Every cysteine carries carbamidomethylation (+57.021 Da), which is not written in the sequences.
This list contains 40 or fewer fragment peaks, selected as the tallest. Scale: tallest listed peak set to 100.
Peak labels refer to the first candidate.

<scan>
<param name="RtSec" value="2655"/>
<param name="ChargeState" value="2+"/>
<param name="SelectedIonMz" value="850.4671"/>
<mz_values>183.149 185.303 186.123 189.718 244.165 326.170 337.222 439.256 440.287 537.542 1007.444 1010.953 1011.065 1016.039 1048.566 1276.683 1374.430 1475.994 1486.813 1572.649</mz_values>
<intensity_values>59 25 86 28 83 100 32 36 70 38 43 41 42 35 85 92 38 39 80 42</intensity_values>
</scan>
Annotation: a2 (186.123), y2 (244.165), internal-PID (326.170), internal-PIDI (439.256), y4 (440.287), y10 (1048.566), y12 (1276.683), y14 (1486.813)
Plausible peptides:
1) NVPIDIATSTFTPVPK (prob. 0.90)
Calculated monoisotopic mass: 1698.9192 Da; Mass error: +0.2 ppm; Explained intensity: 58%; Backbone bonds with an ion: 5 of 15; Protein: NADH dehydrogenase [ubiquinone] iron-sulfur protein 4, mitochondrial (CTHT_0039340, G0S3Y7); Position in protein: 64-79; Protein's organism: Chaetomium thermophilum; Precursor neutral mass: 1698.920 Da

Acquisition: The biological material was derived from Thermochaetoides thermophila. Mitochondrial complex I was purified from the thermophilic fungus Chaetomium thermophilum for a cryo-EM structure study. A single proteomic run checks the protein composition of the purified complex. Sample details: material: purified mitochondrial complex I. Protease for the digest: trypsin. For these measurements the instrument was Orbitrap Fusion Lumos and fragmentation was done by HCD.